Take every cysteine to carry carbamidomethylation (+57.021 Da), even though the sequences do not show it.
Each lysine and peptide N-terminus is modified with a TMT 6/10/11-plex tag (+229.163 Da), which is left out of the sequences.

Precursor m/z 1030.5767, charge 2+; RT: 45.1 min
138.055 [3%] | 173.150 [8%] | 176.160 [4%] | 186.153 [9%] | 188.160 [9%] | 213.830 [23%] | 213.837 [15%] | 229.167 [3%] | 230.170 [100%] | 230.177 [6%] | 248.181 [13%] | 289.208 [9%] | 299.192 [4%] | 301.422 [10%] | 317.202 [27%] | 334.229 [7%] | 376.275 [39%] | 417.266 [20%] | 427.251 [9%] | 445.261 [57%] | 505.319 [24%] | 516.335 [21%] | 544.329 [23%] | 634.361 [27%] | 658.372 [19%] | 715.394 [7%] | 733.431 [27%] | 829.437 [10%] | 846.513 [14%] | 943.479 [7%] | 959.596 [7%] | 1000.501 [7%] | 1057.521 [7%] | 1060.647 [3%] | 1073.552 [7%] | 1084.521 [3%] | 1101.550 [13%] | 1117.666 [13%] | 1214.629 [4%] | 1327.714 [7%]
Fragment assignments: 376.275 y1 +K, 505.319 y2 +E, 634.361 y3 +E, 733.431 y4 +V, 846.513 y5 +I, 959.596 y6 +L, 1060.647 y7 +T, 1117.666 y8 +G, 317.202 b1 +S, 445.261 b2 +Q, 544.329 b3 +V, 658.372 b4 +N, 715.394 b5 +G, 829.437 b6 +N, 943.479 b7 +N, 1000.501 b8 +G, 1101.550 b9 +T, 1214.629 b10 +L, 1327.714 b11 +I, 427.251 b2-H2O, 1084.521 b9-NH3, 289.208 a1, 417.266 a2, 516.335 a3, 1073.552 a9, 230.170 whole tag
Possible sequences:
- SQVNGNNGTLIVEEK (prob. 99%)
Formula: C82[13C]8H152N22[15N]2O30
Precursor mass error: +3.6 ppm
Explained intensity: 81%
Bonds covered: 14 of 14
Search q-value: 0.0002
Protein match: Constitutive coactivator of PPAR-gamma-like protein 2 (Fam120c, Q8C3F2)
Protein positions: 1026-1040
Observed mass: 2059.139 Da
Order not fixed by the main ion series: none

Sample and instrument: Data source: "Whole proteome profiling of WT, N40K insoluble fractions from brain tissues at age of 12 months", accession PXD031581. In terms of species, the sample is from Mus musculus. The sample: run type: fraction series; material: hippocampus; time: 12 months of age; extract: RIPA-insoluble fraction (8 M urea, 2% SDS); tmt mix: wild type and N40K transgenic; fraction: 35. Protein cleavage by trypsin. Spectra were acquired by HCD fragmentation; the instrument was Q Exactive HF.